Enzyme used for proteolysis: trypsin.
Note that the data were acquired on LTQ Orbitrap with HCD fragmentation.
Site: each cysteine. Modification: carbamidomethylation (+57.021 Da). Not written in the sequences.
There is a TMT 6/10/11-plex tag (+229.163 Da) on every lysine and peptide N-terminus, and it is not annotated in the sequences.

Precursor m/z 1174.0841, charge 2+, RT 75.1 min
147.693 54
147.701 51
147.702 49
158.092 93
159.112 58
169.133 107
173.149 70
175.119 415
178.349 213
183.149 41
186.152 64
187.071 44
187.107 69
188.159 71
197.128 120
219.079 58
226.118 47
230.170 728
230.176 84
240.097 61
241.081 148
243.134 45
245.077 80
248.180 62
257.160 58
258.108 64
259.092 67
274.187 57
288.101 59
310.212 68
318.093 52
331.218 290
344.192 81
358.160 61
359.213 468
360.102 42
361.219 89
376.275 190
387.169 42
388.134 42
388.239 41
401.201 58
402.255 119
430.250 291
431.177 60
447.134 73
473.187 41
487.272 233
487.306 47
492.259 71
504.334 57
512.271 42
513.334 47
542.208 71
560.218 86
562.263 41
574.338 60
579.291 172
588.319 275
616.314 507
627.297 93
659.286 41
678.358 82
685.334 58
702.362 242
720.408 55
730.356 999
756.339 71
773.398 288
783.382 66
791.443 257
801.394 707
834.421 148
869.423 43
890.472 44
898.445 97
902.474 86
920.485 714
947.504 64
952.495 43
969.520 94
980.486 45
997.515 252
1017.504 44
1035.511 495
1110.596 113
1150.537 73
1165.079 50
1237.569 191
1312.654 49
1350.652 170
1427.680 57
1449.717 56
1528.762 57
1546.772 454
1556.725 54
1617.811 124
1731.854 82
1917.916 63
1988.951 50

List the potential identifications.
EAGENAPVLSDDELVSMSVR
Confidence: confident
Other contenders: n/a

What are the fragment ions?
158.092,y1-NH3+
159.112,internal-VS-CO
169.133,internal-PV-CO
175.119,y1+
187.071,internal-GE
187.107,internal-VS
197.128,internal-PV
219.079,internal-SM
230.170,whole tag
240.097,internal-AGE-H2O
243.134,internal-EL
245.077,internal-DE
257.160,y2-NH3+
258.108,internal-AGE
274.187,y2+
310.212,internal-PVL
318.093,internal-SDD
331.218,a1+
344.192,y3-NH3+
358.160,internal-DEL
359.213,b1+
360.102,internal-DDE
361.219,y3+
402.255,a2+
430.250,b2+
431.177,internal-LSDD
447.134,internal-SDDE
473.187,internal-DDEL
487.272,b3+
492.259,y4+
512.271,internal-PVLSD
562.263,y5-NH3+
579.291,y5+
588.319,a4+
616.314,b4+
627.297,internal-PVLSDD
678.358,y6+
702.362,a5+
730.356,b5+
773.398,a6+
783.382,b6-H2O+
791.443,y7+
801.394,b6+
898.445,b7+
902.474,y8-H2O+
920.485,y8+
969.520,a8+
980.486,b8-NH3+
997.515,b8+
1017.504,y9-H2O+
1035.511,y9+
1110.596,b9+
1150.537,y10+
1165.079,precursor-H2O++
1237.569,y11+
1312.654,b11+
1350.652,y12+
1427.680,b12+
1449.717,y13+
1528.762,y14-H2O+
1546.772,y14+
1556.725,b13+
1617.811,y15+
1731.854,y16+
1917.916,y18+
1988.951,y19+

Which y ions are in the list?
y1, y2, y3, y4, y5, y6, y7, y8, y9, y10, y11, y12, y13, y14, y15, y16, y18 and y19.

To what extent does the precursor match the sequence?
Calc. m/z 1174.0861, error -1.7 ppm.

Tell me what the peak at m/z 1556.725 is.
At m/z 1556.725 the ion is b13+, which denotes the first 13 residues (EAGENAPVLSDDE), charge 1+.